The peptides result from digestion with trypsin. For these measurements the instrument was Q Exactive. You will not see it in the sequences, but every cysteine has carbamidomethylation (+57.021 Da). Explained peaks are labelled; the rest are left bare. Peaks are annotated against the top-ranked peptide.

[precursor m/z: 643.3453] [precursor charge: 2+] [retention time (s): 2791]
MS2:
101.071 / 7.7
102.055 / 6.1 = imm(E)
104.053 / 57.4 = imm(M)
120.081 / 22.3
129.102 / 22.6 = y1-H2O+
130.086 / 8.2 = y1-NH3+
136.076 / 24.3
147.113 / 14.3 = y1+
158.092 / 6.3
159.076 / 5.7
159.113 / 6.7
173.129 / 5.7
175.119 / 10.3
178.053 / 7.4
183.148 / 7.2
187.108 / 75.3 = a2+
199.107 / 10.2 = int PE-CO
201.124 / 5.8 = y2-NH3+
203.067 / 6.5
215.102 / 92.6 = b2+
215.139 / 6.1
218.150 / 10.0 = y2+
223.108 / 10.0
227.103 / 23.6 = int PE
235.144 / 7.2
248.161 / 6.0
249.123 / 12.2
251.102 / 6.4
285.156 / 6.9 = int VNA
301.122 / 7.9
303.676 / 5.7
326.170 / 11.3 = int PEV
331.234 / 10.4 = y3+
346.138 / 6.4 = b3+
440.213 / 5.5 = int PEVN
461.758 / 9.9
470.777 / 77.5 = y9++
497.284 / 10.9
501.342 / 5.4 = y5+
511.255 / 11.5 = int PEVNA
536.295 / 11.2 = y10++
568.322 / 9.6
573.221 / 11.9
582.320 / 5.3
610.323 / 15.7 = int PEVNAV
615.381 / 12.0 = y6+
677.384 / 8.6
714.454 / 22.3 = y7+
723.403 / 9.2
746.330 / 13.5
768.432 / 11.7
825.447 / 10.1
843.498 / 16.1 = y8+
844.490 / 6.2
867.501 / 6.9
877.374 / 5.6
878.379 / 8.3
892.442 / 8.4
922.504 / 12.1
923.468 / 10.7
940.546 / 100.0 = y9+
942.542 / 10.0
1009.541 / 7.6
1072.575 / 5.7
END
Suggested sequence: DVMPEVNAVLAK (0.99)
Modifications: none
Elemental formula: C56H96N14O18S
Theoretical neutral mass: 1284.6748 Da